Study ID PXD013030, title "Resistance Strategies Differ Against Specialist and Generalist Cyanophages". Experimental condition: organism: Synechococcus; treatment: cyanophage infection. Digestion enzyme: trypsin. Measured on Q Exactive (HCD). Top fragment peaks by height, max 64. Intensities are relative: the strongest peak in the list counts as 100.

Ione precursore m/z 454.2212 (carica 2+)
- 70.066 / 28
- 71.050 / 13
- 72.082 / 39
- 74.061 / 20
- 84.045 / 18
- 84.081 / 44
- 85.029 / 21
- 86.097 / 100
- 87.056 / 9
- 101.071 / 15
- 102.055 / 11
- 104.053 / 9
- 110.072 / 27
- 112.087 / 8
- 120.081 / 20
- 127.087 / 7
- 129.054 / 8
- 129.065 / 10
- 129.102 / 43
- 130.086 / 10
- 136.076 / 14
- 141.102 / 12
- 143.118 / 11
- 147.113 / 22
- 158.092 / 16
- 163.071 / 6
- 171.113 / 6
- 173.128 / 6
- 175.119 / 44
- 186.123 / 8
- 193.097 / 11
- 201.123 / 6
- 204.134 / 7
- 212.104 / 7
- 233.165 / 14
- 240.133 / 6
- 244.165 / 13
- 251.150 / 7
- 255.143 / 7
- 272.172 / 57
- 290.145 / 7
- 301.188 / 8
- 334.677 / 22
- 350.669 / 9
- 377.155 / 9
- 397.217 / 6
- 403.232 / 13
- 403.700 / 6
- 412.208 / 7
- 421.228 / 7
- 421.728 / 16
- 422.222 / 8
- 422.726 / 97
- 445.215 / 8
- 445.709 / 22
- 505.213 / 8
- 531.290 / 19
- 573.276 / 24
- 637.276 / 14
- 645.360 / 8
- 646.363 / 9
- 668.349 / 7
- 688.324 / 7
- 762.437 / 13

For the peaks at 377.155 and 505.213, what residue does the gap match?
The gap is 128.058, which matches glutamine (Q), residue mass 128.059.

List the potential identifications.
1. (-17.03)-QQHQLDR	90%

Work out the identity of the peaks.
84.045 a1, 86.097 Imm-L/I, 101.071 Imm-Q, 110.072 Imm-H, 112.087 Imm-R-NH3, 158.092 y1-NH3, 175.119 y1, 212.104 a2, 290.145 y2, 334.677 y5 2+, 377.155 b3, 403.232 y3, 445.215 prec-H2O 2+, 445.709 prec-NH3 2+, 505.213 b4, 531.290 y4, 668.349 y5

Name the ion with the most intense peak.
m/z: 86.097 | Ion: Imm-L/I | Description: the immonium ion of leucine or isoleucine

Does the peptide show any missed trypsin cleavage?
No, none.

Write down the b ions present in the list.
b3 and b4.